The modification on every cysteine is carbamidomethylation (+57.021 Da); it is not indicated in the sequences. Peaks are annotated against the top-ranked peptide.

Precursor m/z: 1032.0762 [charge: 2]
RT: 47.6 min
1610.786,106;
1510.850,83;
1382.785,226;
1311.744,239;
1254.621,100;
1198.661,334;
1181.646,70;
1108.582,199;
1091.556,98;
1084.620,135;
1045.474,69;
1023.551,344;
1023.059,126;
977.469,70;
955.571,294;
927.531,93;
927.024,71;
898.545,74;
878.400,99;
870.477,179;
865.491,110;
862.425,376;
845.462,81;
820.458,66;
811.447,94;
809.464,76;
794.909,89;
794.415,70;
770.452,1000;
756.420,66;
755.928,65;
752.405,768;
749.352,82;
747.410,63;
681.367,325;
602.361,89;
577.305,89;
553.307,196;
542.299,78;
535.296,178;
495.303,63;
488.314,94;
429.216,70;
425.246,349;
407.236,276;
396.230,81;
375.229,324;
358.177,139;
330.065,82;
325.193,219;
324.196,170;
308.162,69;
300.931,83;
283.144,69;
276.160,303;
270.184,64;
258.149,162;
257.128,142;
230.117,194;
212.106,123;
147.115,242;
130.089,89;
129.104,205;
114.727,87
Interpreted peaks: 147.115 -> y1 +K; 276.160 -> y2 +E; 375.229 -> y3 +V; 488.314 -> y4 +I; 602.361 -> y5 +N; 770.452 -> y7 +PA; 898.545 -> y8 +K; 955.571 -> y9 +G; 1084.620 -> y10 +E; 1198.661 -> y11 +N; 1311.744 -> y12 +L; 1382.785 -> y13 +A; 1510.850 -> y14 +Q; 755.928 -> y14^2; 870.477 -> y16^2 +TQ; 927.024 -> y17^2 +L; 324.196 -> b3 +[Glu->pyro-Glu]-EVL; 425.246 -> b4 +T; 553.307 -> b5 +Q; 681.367 -> b6 +Q; 752.405 -> b7 +A; 865.491 -> b8 +L; 1108.582 -> b10 +NE; 129.104 -> y1-H2O; 130.089 -> y1-NH3; 258.149 -> y2-H2O; 747.410 -> y14-NH3^2; 811.447 -> y15-NH3^2; 407.236 -> b4-H2O; 535.296 -> b5-H2O; 1091.556 -> b10-NH3; 212.106 -> internal TQ-H2O; 230.117 -> internal TQ; 257.128 -> internal QQ; 283.144 -> internal PAN; 358.177 -> internal TQQ; 396.230 -> internal PANI; 429.216 -> internal TQQA; 495.303 -> internal PANIV; 927.531 -> y17^2+i
Peptide call: [Glu->pyro-Glu]-EVLTQQALNEGKPANIVEK (75%)

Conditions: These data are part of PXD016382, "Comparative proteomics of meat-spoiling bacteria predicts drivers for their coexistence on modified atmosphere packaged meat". Sample details: material: bacterial cells; medium: meat simulation medium; time: exponential growth phase. Enzymatic digestion was performed using trypsin. Note that the data were acquired on Q Exactive HF-X with HCD fragmentation.